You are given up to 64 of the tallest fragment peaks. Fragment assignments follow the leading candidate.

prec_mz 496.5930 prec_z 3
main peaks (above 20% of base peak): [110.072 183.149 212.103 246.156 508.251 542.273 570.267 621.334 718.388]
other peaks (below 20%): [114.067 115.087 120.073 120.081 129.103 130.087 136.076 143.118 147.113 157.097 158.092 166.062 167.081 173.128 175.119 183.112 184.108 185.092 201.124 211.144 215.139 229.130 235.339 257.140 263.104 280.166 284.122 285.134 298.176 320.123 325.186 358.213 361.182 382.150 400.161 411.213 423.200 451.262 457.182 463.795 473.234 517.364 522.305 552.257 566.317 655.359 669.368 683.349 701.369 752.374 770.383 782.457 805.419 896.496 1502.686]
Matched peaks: y1 (175.119), y2 (246.156), y3 (361.182), y4 (508.251), y5 (621.334), y6 (718.388), y7 (805.419), b2 (285.134), b3 (400.161), b4 (457.182), b5 (570.267), b6 (683.349), b7 (770.383), y1-NH3 (158.092), y2-NH3 (229.130), b3-H2O (382.150), b5-H2O (552.257), b7-H2O (752.374), a2 (257.140), a5 (542.273), a6 (655.359), int(SP-CO) (157.097), int(SP-H2O) (167.081), int(IS-CO) (173.128), int(IS-H2O) (183.112), int(PI-CO) (183.149), int(SP) (185.092), int(IS) (201.124), int(PI) (211.144), int(FD) (263.104), int(ISP-H2O) (280.166), int(ISP) (298.176), int(FDG) (320.123), int(PIF) (358.213), H immonium (110.072), F immonium (120.081)
Sequences that fit: {"HFDGLISPIFDAR": "almost certain, 99%"}
Mods: none
Monoisotopic mass: 1486.7569 Da
Mass error: +0.2 ppm
Share of listed intensity explained: 84%
Cleavages seen: 11 of 12
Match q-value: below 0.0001
Organism: Bacillus subtilis
Neutral mass: 1486.757 Da
Order taken from the database: H1-F2

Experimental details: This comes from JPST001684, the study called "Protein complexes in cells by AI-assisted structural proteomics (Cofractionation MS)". The sample under study is from Bacillus subtilis subsp. subtilis str. 168. Recorded for this sample: strain: 168. The protease used was trypsin. Instrument: Q Exactive.